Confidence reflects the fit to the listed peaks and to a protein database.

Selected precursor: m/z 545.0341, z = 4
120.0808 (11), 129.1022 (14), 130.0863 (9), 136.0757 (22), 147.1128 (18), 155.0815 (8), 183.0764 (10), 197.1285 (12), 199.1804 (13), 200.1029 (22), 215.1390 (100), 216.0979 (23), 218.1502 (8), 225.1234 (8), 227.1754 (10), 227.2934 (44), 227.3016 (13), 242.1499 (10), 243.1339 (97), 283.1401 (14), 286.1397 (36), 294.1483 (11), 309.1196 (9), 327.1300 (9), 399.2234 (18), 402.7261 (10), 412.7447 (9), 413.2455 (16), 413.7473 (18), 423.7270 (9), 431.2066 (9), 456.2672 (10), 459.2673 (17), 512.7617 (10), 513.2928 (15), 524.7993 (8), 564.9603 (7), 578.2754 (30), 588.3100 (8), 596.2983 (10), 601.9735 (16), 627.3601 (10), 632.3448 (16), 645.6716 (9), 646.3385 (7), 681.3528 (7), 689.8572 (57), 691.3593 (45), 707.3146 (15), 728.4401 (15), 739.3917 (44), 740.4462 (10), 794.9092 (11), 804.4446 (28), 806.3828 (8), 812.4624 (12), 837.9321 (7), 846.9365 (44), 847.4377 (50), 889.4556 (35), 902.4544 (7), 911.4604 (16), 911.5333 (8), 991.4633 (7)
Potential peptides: {"LEIQ[Deamidated]SQVDSQHVGHSVLTAK": "75%", "LEIQSQ[Deamidated]VDSQHVGHSVLTAK": "15%"}
Too few site-determining ions to place the modification firmly.
Protein's organism: Homo sapiens
Peak identities under the best match: 147.1128 is y1, 218.1502 is y2, 812.4624 is y8, 911.5333 is y9, 456.2672 is y9 2+, 524.7993 is y10 2+, 632.3448 is y12 2+, 689.8572 is y13 2+, 739.3917 is y14 2+, 846.9365 is y16 2+, 564.9603 is y16 3+, 911.4604 is y17 2+, 645.6716 is y18 3+, 243.1339 is b2, 129.1022 is y1-H2O, 130.0863 is y1-NH3, 794.9092 is y15-NH3 2+, 837.9321 is y16-H2O 2+, 902.4544 is y17-H2O 2+, 225.1234 is b2-H2O, 215.1390 is a2, 216.0979 is int(SQ), 847.4377 is y16 2+ M+1

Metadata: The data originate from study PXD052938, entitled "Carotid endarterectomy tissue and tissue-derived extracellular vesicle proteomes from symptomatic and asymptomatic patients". The sample was prepared from Homo sapiens. Proteins were proteolysed with trypsin. Instrument used: Orbitrap Exploris 480. Fragmentation used: HCD.